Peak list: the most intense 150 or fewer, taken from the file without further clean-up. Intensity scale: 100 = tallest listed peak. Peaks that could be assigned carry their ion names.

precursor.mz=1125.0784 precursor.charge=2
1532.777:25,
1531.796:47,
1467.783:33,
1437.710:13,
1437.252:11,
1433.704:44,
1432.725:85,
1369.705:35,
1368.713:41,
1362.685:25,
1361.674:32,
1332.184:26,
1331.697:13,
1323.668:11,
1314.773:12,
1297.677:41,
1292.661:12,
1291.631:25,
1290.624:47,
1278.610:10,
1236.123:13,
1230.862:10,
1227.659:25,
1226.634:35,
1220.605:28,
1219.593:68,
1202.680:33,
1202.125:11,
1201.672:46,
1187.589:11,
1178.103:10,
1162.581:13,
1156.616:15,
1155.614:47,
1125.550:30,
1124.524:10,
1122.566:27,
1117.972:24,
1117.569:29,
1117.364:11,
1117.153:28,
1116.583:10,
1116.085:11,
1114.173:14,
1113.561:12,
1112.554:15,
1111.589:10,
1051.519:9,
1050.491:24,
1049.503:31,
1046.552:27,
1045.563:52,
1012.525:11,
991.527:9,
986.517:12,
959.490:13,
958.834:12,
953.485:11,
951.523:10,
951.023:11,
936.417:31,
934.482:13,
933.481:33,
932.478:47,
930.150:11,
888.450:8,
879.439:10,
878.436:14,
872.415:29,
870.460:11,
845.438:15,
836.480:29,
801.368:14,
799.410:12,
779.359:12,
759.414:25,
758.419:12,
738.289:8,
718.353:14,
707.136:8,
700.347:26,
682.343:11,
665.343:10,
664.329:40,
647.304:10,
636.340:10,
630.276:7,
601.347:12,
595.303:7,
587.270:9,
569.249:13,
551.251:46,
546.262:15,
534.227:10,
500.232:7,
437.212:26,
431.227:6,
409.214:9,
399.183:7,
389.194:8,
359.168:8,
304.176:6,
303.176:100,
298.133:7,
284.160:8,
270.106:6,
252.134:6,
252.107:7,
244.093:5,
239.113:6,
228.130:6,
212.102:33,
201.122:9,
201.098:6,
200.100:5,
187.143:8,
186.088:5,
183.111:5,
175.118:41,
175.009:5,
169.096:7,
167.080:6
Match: unknown
Measured neutral mass: 2248.142 Da

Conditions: The protease used was trypsin. Recorded with HCD fragmentation (instrument: Q Exactive).